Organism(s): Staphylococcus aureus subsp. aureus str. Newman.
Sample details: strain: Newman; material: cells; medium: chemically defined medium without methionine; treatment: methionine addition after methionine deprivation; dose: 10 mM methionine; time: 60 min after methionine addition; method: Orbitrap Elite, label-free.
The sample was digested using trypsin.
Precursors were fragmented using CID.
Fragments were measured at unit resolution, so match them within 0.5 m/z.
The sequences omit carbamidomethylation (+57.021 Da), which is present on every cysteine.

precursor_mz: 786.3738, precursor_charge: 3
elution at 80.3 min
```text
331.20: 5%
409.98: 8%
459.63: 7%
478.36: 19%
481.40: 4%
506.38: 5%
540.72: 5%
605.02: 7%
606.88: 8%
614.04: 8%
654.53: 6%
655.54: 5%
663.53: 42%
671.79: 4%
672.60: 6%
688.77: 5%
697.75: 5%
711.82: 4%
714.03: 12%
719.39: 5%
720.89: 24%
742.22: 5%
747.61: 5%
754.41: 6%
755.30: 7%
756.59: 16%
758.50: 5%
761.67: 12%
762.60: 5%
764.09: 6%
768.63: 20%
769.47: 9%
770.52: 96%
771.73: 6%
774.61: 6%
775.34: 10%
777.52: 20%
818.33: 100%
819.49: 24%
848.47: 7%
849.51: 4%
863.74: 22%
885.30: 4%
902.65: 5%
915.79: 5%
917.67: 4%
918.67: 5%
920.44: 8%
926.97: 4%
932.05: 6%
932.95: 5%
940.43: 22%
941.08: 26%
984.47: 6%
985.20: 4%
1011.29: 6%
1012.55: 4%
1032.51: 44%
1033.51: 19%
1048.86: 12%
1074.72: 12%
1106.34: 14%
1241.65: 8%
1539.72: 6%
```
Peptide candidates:
1. NRGYDIEYSQVDVPDQPSFK [very strong, 99%]
Modifications: none; Chemical formula: C104H153N27O36; Theoretical neutral mass: 2356.0972 Da; Mass error: +1.0 ppm; Share of listed intensity explained: 57%; Bond coverage: 9 of 19; Source protein: ATP synthase gamma chain (atpG, A6QIU8); Taxon: Staphylococcus aureus; Measured neutral mass: 2356.100 Da; Order not fixed by the main ion series: N1-I6, S9-Q10, P14-Q16, P17-F19
Explained peaks: 478.36 y4, 506.38 b8++, 614.04 b10++, 663.53 b11++, 711.82 b12-H2O++, 719.39 b6, 720.89 b12++, 755.30 y13++, 761.67 b13-H2O++ or b13-NH3++, 770.52 b13++, 818.33 y7, 819.49 y7 iso1, 848.47 b7, 849.51 b7 iso1, 940.43 b16++, 1011.29 b8, 1032.51 y9, 1033.51 y9 iso1, 1106.34 b19++, 1539.72 b13